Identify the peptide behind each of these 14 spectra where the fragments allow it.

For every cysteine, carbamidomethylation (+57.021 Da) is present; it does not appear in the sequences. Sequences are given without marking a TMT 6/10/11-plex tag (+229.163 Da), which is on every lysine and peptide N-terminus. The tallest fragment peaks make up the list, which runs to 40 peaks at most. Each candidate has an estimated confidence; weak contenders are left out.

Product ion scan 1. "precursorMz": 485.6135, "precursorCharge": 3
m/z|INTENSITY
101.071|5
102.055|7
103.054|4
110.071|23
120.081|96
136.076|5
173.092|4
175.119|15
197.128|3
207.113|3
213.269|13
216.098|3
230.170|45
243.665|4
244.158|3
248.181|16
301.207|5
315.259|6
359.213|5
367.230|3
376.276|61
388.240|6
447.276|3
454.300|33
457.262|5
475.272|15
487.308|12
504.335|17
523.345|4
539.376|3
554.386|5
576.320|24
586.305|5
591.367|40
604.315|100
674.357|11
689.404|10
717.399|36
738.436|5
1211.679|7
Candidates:
1. ASSELFSQK [99%]
Mods: only the fixed ones
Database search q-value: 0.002
From protein: Hydroxymethylglutaryl-CoA synthase, cytoplasmic (HMGCS1, Q01581)
Ions assigned:
- b4, 604.315
- immonium F, 120.081
- y1, 376.276
- tag ion, 230.170
- y3, 591.367
- b5, 717.399
- a4, 576.320
- y2, 504.335
- b3, 475.272
- y2-NH3, 487.308
- a5, 689.404
- immonium E, 102.055
- b2, 388.240
- y4, 738.436
- b4-H2O, 586.305
- b3-H2O, 457.262
- immonium Q, 101.071
- b1, 301.207
- internal-SQ, 216.098
- y2-NH3++, 244.158
- a3, 447.276

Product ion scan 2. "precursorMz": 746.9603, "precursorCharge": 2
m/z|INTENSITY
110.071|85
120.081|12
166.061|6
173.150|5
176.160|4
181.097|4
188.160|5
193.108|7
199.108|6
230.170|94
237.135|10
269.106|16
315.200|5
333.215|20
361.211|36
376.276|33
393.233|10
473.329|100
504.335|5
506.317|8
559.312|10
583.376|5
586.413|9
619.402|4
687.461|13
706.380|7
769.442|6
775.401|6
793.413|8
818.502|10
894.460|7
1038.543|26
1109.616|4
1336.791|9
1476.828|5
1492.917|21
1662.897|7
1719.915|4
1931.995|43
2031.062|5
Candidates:
1. YLLQEQLK [90%]
Mods: only the fixed ones
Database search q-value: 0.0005
From protein: Lon protease homolog, mitochondrial (LONP1, P36776)
Ions assigned:
- tag ion, 230.170
- y1, 376.276
- prec, 1492.917
- b1, 393.233
- b2, 506.317
- b3, 619.402

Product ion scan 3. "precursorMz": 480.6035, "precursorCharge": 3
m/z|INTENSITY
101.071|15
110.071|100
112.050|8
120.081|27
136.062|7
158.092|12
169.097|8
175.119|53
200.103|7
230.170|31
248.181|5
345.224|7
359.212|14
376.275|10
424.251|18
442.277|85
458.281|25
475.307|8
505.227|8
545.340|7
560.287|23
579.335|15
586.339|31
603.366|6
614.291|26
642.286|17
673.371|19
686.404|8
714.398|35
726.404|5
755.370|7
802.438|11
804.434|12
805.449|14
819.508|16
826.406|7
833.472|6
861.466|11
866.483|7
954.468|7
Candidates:
1. EVQQFHPAVR [99%]
Mods: only the fixed ones
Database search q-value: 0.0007
From protein: Germinal-center associated nuclear protein (MCM3AP, O60318)
Ions assigned:
- immonium H, 110.071
- y4, 442.277
- y1, 175.119
- b4, 714.398
- tag ion, 230.170
- b3, 586.339
- immonium F, 120.081
- b2, 458.281
- y5, 579.335
- immonium Q, 101.071
- b1, 359.212
- y1-NH3, 158.092
- b5, 861.466
- internal-PA, 169.097
- a4, 686.404
- y3, 345.224
- a5, 833.472
- y6, 726.404

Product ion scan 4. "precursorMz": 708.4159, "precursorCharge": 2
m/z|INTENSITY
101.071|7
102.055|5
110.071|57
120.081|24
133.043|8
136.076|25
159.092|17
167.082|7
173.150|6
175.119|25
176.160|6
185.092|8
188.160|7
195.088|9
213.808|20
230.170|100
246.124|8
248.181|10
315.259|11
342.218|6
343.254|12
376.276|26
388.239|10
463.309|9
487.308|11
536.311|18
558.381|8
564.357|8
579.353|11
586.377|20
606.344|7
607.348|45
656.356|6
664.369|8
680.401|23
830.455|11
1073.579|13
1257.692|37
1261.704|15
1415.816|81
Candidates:
1. LSGVPITCLAR [90%]
Mods: only the fixed ones
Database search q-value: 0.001
From protein: V-set and immunoglobulin domain-containing protein 10-like (VSIG10L, Q86VR7)
Ions assigned:
- tag ion, 230.170
- prec, 1415.816
- y1, 175.119
- b4, 586.377
- y10, 1073.579
- b1, 343.254
- b3, 487.308
- y7, 830.455
- a1, 315.259
- a4, 558.381
- immonium C(cam), 133.043
- y3-NH3, 342.218

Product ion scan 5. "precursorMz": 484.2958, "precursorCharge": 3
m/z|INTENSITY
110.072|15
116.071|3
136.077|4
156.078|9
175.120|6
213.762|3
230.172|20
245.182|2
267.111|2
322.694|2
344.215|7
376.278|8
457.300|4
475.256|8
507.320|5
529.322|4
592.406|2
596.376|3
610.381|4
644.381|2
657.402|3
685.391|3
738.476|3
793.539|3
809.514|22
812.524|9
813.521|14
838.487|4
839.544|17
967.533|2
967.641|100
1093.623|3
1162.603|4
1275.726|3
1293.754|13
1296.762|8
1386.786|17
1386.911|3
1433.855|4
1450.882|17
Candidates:
1. NIRPPHMK [90%]
Mods: only the fixed ones
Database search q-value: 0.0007
From protein: Cocaine esterase (CES2, O00748)
Ions assigned:
- tag ion, 230.172
- prec, 1450.882
- immonium H, 110.072
- y1, 376.278
- b1, 344.215
- y2, 507.320
- b2, 457.300
- y5, 838.487
- b3-NH3, 596.376
- y3, 644.381
- y3++, 322.694

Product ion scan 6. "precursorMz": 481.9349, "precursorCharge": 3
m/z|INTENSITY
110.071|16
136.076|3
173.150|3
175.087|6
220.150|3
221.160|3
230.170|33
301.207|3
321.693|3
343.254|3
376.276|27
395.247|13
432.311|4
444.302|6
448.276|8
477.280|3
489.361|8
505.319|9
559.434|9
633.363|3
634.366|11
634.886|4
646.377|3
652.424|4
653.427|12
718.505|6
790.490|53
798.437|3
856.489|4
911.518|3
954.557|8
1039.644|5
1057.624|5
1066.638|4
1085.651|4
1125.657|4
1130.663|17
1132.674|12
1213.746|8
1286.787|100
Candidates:
1. AFLQENTHVR [60%]
Ions assigned:
- tag ion, 230.170
- immonium H, 110.071
- b2, 448.276
- b1, 301.207

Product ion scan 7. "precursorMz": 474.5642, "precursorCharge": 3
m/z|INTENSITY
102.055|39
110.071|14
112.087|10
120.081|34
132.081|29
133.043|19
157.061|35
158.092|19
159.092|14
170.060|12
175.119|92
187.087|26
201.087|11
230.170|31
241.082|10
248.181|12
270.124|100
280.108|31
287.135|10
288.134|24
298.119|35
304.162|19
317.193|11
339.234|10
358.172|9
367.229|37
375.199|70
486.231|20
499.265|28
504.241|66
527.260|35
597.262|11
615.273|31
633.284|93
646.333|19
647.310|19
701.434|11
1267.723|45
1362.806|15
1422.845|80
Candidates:
1. HCFTSNEAAR [99%]
Mods: only the fixed ones
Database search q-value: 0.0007
From protein: tRNA (guanine(6)-N(2))-methyltransferase THUMP3 (THUMPD3, Q9BV44)
Ions assigned:
- y1, 175.119
- immonium E, 102.055
- b1, 367.229
- b2, 527.260
- immonium F, 120.081
- tag ion, 230.170
- a2, 499.265
- immonium C(cam), 133.043
- y1-NH3, 158.092
- a3, 646.333
- y6, 647.310
- immonium H, 110.071
- y3, 317.193
- a1, 339.234
- immonium R-NH3, 112.087

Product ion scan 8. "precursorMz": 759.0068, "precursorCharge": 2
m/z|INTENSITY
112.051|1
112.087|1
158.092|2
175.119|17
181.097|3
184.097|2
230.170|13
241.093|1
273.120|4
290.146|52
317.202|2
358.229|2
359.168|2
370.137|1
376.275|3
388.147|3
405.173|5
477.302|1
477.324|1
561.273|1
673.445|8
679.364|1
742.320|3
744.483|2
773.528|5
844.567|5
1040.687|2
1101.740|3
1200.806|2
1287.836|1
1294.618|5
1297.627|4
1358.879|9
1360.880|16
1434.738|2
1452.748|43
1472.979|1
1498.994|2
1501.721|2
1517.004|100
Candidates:
1. SVKAPVTK [90%]
Mods: only the fixed ones
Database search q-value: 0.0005
From protein: PDZ and LIM domain protein 1 (PDLIM1, O00151)
Ions assigned:
- prec, 1517.004
- tag ion, 230.170
- y4, 673.445
- b4, 844.567
- b3, 773.528
- y6, 1101.740
- y1, 376.275
- y5, 744.483
- b6, 1040.687
- b1, 317.202
- y7, 1200.806
- y2, 477.324

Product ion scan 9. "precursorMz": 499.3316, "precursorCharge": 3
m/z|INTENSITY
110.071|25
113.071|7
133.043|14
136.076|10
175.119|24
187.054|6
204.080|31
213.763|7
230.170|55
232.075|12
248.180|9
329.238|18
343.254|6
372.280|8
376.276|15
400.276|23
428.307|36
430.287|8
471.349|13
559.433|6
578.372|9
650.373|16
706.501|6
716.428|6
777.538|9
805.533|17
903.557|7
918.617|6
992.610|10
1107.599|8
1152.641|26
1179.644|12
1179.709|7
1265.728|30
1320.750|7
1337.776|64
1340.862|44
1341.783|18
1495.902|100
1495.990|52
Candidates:
1. KFALTTK [90%]
Mods: only the fixed ones
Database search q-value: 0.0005
From protein: Mitogen-activated protein kinase kinase kinase kinase 5 (MAP4K5, Q9Y4K4)
Ions assigned:
- tag ion, 230.170
- prec, 1495.990
- b3, 805.533
- y1, 376.276
- y3, 578.372
- a3, 777.538
- a2, 706.501
- b4, 918.617
- a1, 559.433

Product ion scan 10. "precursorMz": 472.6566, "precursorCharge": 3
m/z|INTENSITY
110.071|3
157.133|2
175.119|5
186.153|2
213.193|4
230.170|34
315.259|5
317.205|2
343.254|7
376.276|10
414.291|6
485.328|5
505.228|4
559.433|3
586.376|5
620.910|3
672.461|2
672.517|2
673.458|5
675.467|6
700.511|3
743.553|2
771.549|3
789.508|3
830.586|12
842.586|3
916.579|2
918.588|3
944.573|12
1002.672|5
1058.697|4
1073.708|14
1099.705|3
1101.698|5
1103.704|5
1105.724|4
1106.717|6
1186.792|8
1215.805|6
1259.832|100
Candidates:
1. LAATPKK [90%]
Mods: only the fixed ones
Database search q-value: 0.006
From protein: Histone H1.0 (H1-0, P07305)
Ions assigned:
- tag ion, 230.170
- y6, 1073.708
- y3, 830.586
- y1, 376.276
- b1, 343.254
- b2, 414.291
- b4, 586.376
- b3, 485.328
- a1, 315.259
- y5, 1002.672

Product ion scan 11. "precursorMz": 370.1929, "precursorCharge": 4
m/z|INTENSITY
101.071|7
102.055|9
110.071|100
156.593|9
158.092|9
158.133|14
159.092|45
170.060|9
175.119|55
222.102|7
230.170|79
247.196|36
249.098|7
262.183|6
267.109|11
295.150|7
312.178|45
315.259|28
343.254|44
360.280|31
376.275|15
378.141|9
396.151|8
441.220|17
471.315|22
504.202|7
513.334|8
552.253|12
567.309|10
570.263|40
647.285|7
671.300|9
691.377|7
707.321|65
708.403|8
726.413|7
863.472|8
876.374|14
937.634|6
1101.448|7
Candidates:
1. IQNWHEEHR [99%]
Mods: only the fixed ones
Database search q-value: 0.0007
From protein: Radixin (RDX, P35241)
Ions assigned:
- immonium H, 110.071
- tag ion, 230.170
- y5, 707.321
- y1, 175.119
- immonium W, 159.092
- y2, 312.178
- b1, 343.254
- y4, 570.263
- a1, 315.259
- b2, 471.315
- y3, 441.220
- y6-NH3, 876.374
- y4-H2O, 552.253
- internal-HE, 267.109
- y1-NH3, 158.092
- y2++, 156.593
- internal-HEE-H2O, 378.141
- immonium E, 102.055
- internal-HEE, 396.151
- immonium Q, 101.071
- internal-HE-H2O, 249.098
- y2-NH3, 295.150

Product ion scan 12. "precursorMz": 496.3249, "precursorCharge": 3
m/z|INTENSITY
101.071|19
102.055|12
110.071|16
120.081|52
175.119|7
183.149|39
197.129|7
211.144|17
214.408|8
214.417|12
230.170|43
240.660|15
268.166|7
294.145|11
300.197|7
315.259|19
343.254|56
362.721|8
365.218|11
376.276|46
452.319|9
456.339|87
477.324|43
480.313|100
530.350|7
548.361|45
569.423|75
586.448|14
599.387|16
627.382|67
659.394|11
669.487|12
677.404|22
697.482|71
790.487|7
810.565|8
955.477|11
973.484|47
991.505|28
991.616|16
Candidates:
1. LLLQLEATK [99%]
Mods: only the fixed ones
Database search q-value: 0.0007
From protein: Dynactin subunit 2 (DCTN2, Q13561)
Ions assigned:
- b2, 456.339
- b3, 569.423
- b4, 697.482
- b1, 343.254
- y1, 376.276
- y3, 548.361
- tag ion, 230.170
- y2, 477.324
- y4, 677.404
- a1, 315.259
- immonium Q, 101.071
- a4, 669.487
- immonium E, 102.055
- y4-H2O, 659.394
- b5, 810.565
- y3-H2O, 530.350
- y5, 790.487

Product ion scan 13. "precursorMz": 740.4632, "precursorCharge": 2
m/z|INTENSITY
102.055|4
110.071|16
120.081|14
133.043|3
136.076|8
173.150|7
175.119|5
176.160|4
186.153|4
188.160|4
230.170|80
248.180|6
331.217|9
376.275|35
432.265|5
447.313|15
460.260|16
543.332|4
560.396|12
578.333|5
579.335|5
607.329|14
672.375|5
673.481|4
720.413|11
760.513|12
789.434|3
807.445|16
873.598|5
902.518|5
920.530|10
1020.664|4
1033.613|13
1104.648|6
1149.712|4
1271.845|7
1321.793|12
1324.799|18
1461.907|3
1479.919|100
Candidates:
1. TEFLSLLAK [99%]
Mods: only the fixed ones
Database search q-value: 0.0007
From protein: Unconventional myosin-Ie (MYO1E, Q12965)
Ions assigned:
- prec, 1479.919
- tag ion, 230.170
- y1, 376.275
- b2, 460.260
- b5, 807.445
- y2, 447.313
- immonium F, 120.081
- b3, 607.329
- b7, 1033.613
- y3, 560.396
- y5, 760.513
- b4, 720.413
- b6, 920.530
- b1, 331.217
- b8, 1104.648
- a3, 579.335
- b6-H2O, 902.518
- y6, 873.598
- a2, 432.265
- y4, 673.481
- y7, 1020.664
- immonium E, 102.055
- y8, 1149.712
- b5-H2O, 789.434

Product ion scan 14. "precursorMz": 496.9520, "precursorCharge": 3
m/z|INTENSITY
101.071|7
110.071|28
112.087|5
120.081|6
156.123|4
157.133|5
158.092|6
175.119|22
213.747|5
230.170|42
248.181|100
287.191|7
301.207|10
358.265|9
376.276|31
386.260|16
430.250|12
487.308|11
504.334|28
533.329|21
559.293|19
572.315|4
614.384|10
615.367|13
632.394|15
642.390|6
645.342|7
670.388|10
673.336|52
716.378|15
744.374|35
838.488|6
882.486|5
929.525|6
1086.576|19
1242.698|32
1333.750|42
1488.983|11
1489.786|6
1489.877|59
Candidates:
1. AEENALQQK [99%]
Mods: only the fixed ones
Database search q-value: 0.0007
From protein: Desmoplakin (DSP, P15924)
Ions assigned:
- b4, 673.336
- tag ion, 230.170
- b5, 744.374
- y1, 376.276
- y2, 504.334
- b3, 559.293
- a5, 716.378
- y3, 632.394
- y3-NH3, 615.367
- b2, 430.250
- y2-NH3, 487.308
- b1, 301.207
- y3-H2O, 614.384
- y1-H2O, 358.265
- a4, 645.342
- immonium Q, 101.071

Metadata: Sample species: Homo sapiens. The digest was prepared with trypsin. For these measurements the instrument was Q Exactive HF-X. Note that fragments of known charge are reported as if singly charged.